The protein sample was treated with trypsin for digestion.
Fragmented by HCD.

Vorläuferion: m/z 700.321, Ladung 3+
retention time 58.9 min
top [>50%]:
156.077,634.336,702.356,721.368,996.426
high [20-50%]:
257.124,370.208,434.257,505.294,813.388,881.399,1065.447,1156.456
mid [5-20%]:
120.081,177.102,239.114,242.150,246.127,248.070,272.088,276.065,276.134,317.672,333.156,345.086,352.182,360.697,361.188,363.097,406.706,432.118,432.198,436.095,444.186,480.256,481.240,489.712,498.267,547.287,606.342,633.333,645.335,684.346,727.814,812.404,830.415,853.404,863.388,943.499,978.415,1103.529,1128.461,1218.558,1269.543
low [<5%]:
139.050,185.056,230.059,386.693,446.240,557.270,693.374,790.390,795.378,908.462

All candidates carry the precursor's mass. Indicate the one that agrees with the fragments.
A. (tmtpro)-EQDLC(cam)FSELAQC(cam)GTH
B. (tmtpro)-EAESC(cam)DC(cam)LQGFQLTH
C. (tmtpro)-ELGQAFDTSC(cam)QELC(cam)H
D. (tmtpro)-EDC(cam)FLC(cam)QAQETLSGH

Option B, (tmtpro)-EAESC(cam)DC(cam)LQGFQLTH. b and y ions that find a matching peak: 3 for A, 18 for B, 2 for C and 2 for D.

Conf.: secure
What each peak is: {"120.081": "Imm-F", "156.077": "y1", "230.059": "internal SC(cam)-H2O", "239.114": "y2-H2O", "242.150": "internal LQ", "248.070": "internal SC(cam)", "257.124": "y2", "276.065": "internal C(cam)D", "276.134": "internal FQ", "333.156": "internal QGF", "345.086": "internal SC(cam)D-H2O", "363.097": "internal SC(cam)D", "370.208": "y3", "406.706": "y7-H2O²⁺", "434.257": "b1", "436.095": "internal C(cam)DC(cam)", "446.240": "internal LQGF", "480.256": "y4-H2O", "481.240": "y4-NH3", "498.267": "y4", "505.294": "b2", "606.342": "a3", "634.336": "b3", "645.335": "y5", "684.346": "y6-H2O", "693.374": "a4", "702.356": "y6", "721.368": "b4", "812.404": "y7-H2O", "813.388": "y7-NH3", "830.415": "y7", "853.404": "a5", "863.388": "b5-H2O", "881.399": "b5", "943.499": "y8", "978.415": "b6-H2O", "996.426": "b6", "1103.529": "y9", "1128.461": "a7", "1156.456": "b7", "1218.558": "y10", "1269.543": "b8"}